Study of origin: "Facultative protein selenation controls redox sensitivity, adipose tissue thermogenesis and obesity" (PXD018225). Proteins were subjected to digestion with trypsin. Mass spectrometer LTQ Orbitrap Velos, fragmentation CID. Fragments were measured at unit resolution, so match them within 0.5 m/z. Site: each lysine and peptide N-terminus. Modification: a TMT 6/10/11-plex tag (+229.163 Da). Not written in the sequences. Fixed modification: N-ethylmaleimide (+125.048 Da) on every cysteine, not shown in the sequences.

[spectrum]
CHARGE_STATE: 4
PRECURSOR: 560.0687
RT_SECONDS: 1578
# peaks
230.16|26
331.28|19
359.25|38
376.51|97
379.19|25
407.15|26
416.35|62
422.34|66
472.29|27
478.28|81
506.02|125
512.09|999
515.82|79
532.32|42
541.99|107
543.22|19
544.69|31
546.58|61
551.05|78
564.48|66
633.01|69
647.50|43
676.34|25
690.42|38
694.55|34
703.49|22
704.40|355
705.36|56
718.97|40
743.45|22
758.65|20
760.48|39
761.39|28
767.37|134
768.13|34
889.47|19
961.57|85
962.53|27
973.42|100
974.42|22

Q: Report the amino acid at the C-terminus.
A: Arginine, i.e. R.

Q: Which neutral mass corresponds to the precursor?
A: 2236.246 Da, which is the difference m/z − 1.00728 multiplied by 4.

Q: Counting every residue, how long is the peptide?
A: Number of residues: 17.

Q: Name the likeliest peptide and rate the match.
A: TFPEPGDHPGVLATGKR (very high)

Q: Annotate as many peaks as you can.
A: [(331.28, "b1"), (376.51, "y9+++"), (478.28, "b2"), (506.02, "y13-H2O+++"), (512.09, "y13+++"), (515.82, "y8++"), (532.32, "y2"), (564.48, "y9++"), (676.34, "a4"), (704.40, "b4"), (705.36, "b4 isotope"), (718.97, "y12++"), (743.45, "y5-H2O"), (767.37, "y13++"), (973.42, "b7"), (974.42, "b7 isotope")]

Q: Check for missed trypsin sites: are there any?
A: Missed cleavages: 1; C-terminal to K16.